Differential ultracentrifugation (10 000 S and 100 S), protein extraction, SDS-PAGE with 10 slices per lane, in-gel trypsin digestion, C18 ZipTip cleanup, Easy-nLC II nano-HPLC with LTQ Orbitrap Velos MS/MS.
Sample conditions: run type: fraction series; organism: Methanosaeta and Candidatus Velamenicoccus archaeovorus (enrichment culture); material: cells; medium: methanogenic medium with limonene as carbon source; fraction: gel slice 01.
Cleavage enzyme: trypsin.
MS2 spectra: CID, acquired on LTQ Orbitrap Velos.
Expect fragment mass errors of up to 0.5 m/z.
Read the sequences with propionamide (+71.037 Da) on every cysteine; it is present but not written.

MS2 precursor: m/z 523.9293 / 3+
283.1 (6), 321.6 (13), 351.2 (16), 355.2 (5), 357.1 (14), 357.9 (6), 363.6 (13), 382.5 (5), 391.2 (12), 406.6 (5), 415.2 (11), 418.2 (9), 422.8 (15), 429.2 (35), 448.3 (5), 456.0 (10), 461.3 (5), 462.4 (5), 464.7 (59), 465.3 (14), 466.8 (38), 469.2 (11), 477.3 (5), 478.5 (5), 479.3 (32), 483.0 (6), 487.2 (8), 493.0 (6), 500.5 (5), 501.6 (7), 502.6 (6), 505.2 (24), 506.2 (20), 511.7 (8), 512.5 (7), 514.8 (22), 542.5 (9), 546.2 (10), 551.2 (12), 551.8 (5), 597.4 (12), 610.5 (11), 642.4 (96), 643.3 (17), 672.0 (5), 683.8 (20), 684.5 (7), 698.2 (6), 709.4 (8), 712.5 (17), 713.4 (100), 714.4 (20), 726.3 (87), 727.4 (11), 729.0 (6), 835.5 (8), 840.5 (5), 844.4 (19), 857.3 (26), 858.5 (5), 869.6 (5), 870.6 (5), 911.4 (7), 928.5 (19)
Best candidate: LNLQQEMAYQFGK
Reliability: confident, 99%
Other candidates: n/a
Modifications: none | Calculated monoisotopic mass: 1568.7657 Da | Precursor error: +0.2 ppm | Explained intensity: 69% | Order taken from the database: L3-Q4
Peak identities: 713.4 [y6] | 642.4 [y5] | 726.3 [b6] | 464.7 [b8(2+)] | 429.2 [b7(2+)] | 479.3 [y4] | 857.3 [b7] | 683.8 [b11(2+)] | 714.4 [y6 iso1] | 928.5 [b8] | 844.4 [y7] | 712.5 [b12(2+)] | 643.3 [y5 iso1] | 351.2 [y3] | 422.8 [y7(2+)] | 357.1 [y6(2+)] | 597.4 [b5] | 551.2 [y9(2+)] | 610.5 [b10(2+)] | 727.4 [b6 iso1] | 469.2 [b4] | 546.2 [b9(2+)] | 542.5 [y9-18(2+)] | 709.4 [b6-17] | 487.2 [y8(2+)] | 911.4 [b8-17] | 729.0 [y12(2+)] | 858.5 [b7 iso1] | 461.3 [y4-18] | 672.0 [y11(2+)]